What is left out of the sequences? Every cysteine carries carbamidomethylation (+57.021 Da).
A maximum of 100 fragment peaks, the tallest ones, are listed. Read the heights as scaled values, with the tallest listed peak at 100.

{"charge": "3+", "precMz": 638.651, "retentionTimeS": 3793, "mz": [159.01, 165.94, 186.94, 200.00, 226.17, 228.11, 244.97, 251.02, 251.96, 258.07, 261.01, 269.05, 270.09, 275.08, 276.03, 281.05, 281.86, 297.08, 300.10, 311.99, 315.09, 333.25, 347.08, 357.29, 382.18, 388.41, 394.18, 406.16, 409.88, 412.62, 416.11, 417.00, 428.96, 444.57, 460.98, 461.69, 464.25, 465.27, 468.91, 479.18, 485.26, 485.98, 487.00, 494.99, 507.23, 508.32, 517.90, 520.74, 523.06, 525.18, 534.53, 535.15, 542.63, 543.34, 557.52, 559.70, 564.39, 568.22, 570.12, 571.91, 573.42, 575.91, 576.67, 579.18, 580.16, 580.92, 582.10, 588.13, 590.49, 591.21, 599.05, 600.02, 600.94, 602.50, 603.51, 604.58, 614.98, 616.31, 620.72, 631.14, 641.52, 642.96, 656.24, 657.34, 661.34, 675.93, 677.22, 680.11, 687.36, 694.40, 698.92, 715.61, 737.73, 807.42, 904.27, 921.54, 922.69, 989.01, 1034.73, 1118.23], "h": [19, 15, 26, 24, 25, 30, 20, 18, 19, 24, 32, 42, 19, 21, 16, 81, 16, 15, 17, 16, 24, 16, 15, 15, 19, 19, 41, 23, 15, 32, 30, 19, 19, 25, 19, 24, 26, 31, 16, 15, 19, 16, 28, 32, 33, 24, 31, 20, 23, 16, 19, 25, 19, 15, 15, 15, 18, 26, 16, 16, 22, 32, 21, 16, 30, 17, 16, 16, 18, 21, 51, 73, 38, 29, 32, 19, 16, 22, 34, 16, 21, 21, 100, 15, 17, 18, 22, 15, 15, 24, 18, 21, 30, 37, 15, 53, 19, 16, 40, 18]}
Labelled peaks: 281.05 (y2) | 394.18 (y3) | 465.27 (y4) | 228.11 (b2) | 807.42 (b8) | 921.54 (b9) | 517.90 (b10^2) | 568.22 (b11^2) | 661.34 (b13^2) | 922.69 (b9 13C)
Candidates, best first:
#1 LNIGHSNANITGEQALFD (confident, 99%)
Modified residues: none | Elemental formula: C82H128N24O29 | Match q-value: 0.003 | Order taken from the database: L1-N2, I3-A8, G12-E13, F17-D18

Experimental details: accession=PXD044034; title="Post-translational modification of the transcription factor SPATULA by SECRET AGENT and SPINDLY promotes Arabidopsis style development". The biological source of the sample is Arabidopsis thaliana. The sample: material: inflorescence. Digestion: trypsin. The measurements used Orbitrap Fusion as the mass spectrometer and HCD for fragmentation. Low-resolution MS/MS; allow 0.5 m/z on fragment masses.